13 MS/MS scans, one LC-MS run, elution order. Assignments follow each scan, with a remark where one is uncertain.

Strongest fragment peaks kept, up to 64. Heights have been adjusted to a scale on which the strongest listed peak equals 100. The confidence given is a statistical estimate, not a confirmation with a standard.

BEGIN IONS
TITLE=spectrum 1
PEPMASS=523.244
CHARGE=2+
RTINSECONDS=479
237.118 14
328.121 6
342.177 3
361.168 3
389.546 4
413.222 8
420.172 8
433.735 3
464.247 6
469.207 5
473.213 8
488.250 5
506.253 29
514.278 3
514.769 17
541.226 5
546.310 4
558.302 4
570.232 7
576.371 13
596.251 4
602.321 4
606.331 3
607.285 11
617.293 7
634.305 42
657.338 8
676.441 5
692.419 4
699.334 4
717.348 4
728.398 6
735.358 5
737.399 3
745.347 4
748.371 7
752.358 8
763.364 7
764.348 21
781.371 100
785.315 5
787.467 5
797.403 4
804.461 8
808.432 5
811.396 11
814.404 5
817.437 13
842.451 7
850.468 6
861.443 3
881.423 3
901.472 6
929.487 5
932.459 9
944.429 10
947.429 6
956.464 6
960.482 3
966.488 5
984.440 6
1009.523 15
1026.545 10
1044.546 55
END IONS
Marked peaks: 541.226: b(4)+; 634.305: y(5)+; 752.358: b(6)-H2O+; 763.364: y(6)-H2O+; 764.348: y(6)-NH3+; 781.371: y(6)+; 944.429: y(7)+
Leading candidate: TYFEKTQE (high, 95%)

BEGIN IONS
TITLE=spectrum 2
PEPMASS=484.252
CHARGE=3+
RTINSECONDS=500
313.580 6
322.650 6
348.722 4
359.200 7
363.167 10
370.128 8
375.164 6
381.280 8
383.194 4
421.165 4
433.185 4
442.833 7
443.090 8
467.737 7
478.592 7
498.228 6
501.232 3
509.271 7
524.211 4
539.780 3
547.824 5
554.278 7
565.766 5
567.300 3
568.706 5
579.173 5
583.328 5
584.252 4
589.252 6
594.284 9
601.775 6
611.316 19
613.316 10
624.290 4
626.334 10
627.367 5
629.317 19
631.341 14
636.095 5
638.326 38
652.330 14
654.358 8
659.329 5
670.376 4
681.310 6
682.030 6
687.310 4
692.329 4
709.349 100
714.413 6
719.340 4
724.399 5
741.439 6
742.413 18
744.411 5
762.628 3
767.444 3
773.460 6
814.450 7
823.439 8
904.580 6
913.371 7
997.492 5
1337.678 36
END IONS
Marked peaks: 363.167: int YQA; 509.271: y(4)+; 611.316: b(7)-H2O+; 629.317: b(7)+; 638.326: y(5)+; 692.329: y(6)-NH3+; 709.349: y(6)+; 714.413: a(8)+; 724.399: b(8)-H2O+; 742.413: b(8)+; 1337.678: y(13)+
Leading candidate: LKEGGGSLAEYQAK (high, 90%)

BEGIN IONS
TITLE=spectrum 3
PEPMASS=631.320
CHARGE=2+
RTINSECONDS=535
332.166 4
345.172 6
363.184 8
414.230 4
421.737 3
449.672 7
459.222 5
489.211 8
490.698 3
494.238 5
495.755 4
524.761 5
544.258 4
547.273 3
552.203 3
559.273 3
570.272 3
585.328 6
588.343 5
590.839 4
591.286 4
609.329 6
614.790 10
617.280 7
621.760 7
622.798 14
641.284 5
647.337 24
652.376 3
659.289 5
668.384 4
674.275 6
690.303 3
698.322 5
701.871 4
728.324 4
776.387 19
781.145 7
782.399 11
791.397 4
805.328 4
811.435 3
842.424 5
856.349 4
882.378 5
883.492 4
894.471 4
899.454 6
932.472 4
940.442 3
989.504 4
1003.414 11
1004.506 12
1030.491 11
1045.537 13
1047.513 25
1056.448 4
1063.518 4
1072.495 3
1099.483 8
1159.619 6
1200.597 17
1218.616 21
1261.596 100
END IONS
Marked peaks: 345.172: y(3)-H2O+; 363.184: y(3)+; 622.798: precursor-NH3++; 647.337: y(7)+; 776.387: y(8)+; 899.454: b(9)+; 932.472: y(9)+; 1030.491: y(10)-NH3+; 1047.513: y(10)+
Leading candidate: TIN(deam)REGGAVESK (low, 45%) / TINR(cit)EGGAVESK (very low, 20%)

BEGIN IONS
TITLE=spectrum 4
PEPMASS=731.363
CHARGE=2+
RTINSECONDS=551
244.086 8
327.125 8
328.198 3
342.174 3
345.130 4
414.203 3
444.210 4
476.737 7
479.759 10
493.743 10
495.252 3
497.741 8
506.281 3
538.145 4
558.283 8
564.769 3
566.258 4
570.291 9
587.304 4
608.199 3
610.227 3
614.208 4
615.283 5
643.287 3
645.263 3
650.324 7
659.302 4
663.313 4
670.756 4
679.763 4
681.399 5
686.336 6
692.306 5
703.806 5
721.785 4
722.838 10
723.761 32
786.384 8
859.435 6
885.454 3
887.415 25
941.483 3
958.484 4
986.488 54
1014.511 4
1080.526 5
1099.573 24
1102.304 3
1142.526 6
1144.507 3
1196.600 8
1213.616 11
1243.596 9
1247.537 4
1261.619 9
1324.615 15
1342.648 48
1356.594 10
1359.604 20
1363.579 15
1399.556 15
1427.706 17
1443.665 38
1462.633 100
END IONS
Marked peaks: 444.210: b(8)++; 493.743: b(9)++; 558.283: y(5)-NH3+; 570.291: b(5)-NH3+; 587.304: b(5)+; 663.313: b(12)-NH3++; 686.336: y(6)-NH3+; 722.838: precursor-NH3++; 887.415: b(8)+; 958.484: a(9)+; 986.488: b(9)+; 1099.573: b(10)+; 1196.600: b(11)-NH3+; 1213.616: b(11)+; 1243.596: y(11)-H2O+; 1261.619: y(11)+; 1324.615: b(12)-H2O+; 1342.648: b(12)+
Leading candidate: TVETRDGQVINET (very high, 99%)

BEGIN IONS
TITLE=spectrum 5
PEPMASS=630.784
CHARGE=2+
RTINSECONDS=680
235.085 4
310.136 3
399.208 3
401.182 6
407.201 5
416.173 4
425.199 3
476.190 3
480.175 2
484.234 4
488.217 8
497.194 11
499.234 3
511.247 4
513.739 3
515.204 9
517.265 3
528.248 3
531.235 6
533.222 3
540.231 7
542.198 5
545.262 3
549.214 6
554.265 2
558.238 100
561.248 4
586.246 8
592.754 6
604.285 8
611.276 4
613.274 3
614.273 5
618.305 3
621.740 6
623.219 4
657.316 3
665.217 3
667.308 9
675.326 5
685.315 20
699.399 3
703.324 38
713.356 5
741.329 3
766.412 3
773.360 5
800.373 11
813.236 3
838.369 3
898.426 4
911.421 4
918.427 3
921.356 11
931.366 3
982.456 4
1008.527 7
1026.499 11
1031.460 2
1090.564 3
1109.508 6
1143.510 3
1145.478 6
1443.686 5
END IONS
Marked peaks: 425.199: int PPET; 515.204: b(6)-H2O+; 533.222: b(6)+; 540.231: y(5)-H2O+; 558.238: y(5)+; 611.276: y(6)-H2O+; 614.273: b(7)-H2O+; 675.326: a(8)+; 685.315: b(8)-H2O+; 703.324: b(8)+; 800.373: b(9)+; 1031.460: y(10)+; 1109.508: b(12)-H2O+
Leading candidate: SAASSEVAPPETD (moderate, 80%)

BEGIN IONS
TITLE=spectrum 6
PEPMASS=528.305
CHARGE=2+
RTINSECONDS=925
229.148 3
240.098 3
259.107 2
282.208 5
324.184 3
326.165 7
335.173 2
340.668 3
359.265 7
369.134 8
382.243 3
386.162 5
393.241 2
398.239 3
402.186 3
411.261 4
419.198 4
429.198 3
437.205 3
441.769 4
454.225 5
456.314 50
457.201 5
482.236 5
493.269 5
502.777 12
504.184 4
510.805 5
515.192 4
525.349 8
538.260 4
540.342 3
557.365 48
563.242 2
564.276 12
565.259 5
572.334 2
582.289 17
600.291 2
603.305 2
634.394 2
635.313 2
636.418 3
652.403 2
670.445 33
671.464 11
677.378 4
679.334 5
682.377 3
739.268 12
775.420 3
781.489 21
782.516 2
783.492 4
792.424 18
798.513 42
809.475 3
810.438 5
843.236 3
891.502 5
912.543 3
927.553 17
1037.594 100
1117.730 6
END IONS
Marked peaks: 240.098: b(2)-H2O+; 359.265: y(3)+; 369.134: b(3)-NH3+; 386.162: b(3)+; 411.261: int TPLV; 456.314: y(4)+; 540.342: y(5)-NH3+; 557.365: y(5)+; 582.289: b(5)-H2O+; 600.291: b(5)+; 670.445: y(6)+; 679.334: b(6)-H2O+; 781.489: y(7)-NH3+; 792.424: b(7)-H2O+; 798.513: y(7)+; 810.438: b(7)+; 891.502: b(8)-H2O+; 927.553: y(8)+
Leading candidate: QEQLTPLVK (very high, 99%)

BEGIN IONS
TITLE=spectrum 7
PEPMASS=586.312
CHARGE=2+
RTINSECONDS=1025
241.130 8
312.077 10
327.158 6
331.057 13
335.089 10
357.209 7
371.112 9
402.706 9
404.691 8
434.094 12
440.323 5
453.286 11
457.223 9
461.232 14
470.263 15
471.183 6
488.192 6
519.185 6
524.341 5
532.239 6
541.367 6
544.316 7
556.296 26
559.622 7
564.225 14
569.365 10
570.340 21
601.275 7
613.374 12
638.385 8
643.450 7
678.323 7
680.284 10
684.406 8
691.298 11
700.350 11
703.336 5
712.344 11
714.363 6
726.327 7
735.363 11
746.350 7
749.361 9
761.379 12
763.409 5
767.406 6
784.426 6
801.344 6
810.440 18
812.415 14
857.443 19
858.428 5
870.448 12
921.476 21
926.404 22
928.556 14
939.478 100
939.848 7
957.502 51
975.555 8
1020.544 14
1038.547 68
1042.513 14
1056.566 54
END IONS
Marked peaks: 357.209: b(3)+; 440.323: int KVLV; 569.365: b(5)+; 684.406: b(6)+; 870.448: b(8)+; 939.478: b(9)-H2O+; 957.502: b(9)+; 1038.547: b(10)-H2O+; 1056.566: b(10)+
Leading candidate: EKVLVDEGSVP (very high, 98%)

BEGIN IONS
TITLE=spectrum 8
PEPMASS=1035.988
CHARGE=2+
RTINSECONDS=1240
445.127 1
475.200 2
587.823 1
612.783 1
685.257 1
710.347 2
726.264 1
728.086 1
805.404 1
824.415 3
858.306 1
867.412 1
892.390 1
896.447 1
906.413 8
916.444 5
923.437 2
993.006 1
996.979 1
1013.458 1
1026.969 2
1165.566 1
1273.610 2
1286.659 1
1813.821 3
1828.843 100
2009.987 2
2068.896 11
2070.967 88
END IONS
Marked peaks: no assignments
Leading candidate: no confident match

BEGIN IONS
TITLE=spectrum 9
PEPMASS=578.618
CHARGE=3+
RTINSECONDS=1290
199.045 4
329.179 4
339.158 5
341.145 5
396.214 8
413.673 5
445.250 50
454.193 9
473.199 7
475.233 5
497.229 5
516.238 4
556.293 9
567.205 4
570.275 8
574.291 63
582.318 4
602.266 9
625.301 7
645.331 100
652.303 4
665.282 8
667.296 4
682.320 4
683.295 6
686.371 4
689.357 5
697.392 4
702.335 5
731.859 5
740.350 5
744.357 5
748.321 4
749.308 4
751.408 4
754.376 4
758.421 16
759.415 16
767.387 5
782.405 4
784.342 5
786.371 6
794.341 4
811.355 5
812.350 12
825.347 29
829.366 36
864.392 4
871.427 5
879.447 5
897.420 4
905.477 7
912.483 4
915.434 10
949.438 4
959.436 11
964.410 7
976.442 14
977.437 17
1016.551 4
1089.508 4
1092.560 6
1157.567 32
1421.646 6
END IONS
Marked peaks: 445.250: y(5)+; 556.293: y(6)-H2O+; 574.291: y(6)+; 625.301: b(6)-H2O+; 645.331: y(7)+; 682.320: b(7)-H2O+; 683.295: b(7)-NH3+; 702.335: b(14)++; 731.859: y(14)++; 758.421: y(8)+; 767.387: y(15)++; 811.355: b(8)-H2O+; 812.350: b(8)-NH3+; 829.366: b(8)+; 905.477: y(9)+; 976.442: b(9)+; 977.437: b(9)+ M+1; 1089.508: b(10)+
Leading candidate: AEAQDKGEFLAEGGGVR (moderate, 75%)

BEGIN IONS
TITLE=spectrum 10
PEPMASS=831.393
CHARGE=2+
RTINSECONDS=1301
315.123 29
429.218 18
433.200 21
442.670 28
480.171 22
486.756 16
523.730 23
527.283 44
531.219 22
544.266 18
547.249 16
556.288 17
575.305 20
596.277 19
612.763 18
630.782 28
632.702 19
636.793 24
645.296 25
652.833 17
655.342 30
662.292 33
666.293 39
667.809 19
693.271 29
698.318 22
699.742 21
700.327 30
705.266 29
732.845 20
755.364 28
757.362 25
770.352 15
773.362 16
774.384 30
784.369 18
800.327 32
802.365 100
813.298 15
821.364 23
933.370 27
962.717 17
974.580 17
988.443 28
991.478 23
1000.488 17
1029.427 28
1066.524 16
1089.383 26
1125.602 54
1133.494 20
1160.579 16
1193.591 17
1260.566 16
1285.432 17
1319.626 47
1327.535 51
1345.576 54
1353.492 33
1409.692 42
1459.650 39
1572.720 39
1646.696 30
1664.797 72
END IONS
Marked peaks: 527.283: b(5)+; 655.342: b(6)+; 784.369: b(7)-H2O+; 988.443: b(9)+; 1459.650: b(14)+
Leading candidate: ENALVQM(ox)ADGSQAQLA (high, 90%)

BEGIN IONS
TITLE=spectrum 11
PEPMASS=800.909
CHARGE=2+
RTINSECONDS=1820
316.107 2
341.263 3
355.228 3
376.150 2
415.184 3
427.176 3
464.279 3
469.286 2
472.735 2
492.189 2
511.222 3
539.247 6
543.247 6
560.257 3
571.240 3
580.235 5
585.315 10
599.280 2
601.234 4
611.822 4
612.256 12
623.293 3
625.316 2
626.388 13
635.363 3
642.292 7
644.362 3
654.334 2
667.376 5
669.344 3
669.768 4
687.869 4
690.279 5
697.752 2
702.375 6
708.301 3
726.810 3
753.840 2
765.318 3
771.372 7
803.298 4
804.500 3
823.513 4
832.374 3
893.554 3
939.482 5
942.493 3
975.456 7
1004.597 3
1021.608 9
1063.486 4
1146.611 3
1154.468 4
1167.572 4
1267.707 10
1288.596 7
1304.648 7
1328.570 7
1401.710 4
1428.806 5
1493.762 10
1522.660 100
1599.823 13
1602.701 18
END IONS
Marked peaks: 415.184: y(4)-H2O+; 580.235: y(5)+; 626.388: b(6)+; 690.279: y(6)-H2O+; 708.301: y(6)+; 804.500: b(8)-H2O+; 893.554: b(9)+; 975.456: y(9)+; 1004.597: b(10)-NH3+; 1021.608: b(10)+; 1267.707: b(12)+; 1493.762: b(14)-H2O+
Leading candidate: ILLQGTPVAQM(ox)VEDA (moderate, 65%)

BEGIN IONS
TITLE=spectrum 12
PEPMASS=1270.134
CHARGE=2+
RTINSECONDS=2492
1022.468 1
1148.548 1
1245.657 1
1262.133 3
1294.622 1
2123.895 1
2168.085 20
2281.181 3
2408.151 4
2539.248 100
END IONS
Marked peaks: 1245.657: y(11)+; 1294.622: b(12)+; 2168.085: y(20)+; 2281.181: y(21)+; 2408.151: b(22)+
Leading candidate: EEIPPADLSDQVPDTESETKILL (low, 60%)

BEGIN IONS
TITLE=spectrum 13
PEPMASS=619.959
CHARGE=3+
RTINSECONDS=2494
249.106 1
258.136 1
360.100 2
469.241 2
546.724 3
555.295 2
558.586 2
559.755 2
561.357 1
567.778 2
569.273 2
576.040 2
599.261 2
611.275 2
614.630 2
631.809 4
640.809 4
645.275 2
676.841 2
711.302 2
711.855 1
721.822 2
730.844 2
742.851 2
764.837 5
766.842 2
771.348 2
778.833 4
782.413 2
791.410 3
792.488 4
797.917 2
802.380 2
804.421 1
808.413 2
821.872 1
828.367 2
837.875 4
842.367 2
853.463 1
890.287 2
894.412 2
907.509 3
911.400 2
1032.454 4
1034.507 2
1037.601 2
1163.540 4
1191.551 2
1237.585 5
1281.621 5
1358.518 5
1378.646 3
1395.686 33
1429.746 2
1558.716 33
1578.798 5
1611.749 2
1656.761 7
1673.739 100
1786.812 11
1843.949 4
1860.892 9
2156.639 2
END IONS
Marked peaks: 558.586: y(14)+++; 567.778: y(10)-NH3++; 631.809: y(11)-H2O++; 640.809: y(11)++; 771.348: y(13)-NH3++; 792.488: y(7)+; 802.380: b(14)++; 828.367: y(14)-H2O++; 907.509: y(8)+; 1378.646: y(12)-NH3+; 1558.716: y(13)+; 1673.739: y(14)+; 1786.812: y(15)+
Leading candidate: AIDYDEDEDGRPKVHV (low, 50%)

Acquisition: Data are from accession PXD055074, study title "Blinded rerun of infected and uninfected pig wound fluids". The sample was taken from Sus scrofa domesticus. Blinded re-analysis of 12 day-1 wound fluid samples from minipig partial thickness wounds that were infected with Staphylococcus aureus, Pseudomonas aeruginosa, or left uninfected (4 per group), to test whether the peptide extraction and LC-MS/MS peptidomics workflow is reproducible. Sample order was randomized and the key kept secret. Experimental condition: material: wound fluid from dressing; time: 24 hours post infection (day 1); extract: endogenous peptides (30 kDa filtrate). The peptides result from digestion with trypsin. Spectra from timsTOF HT.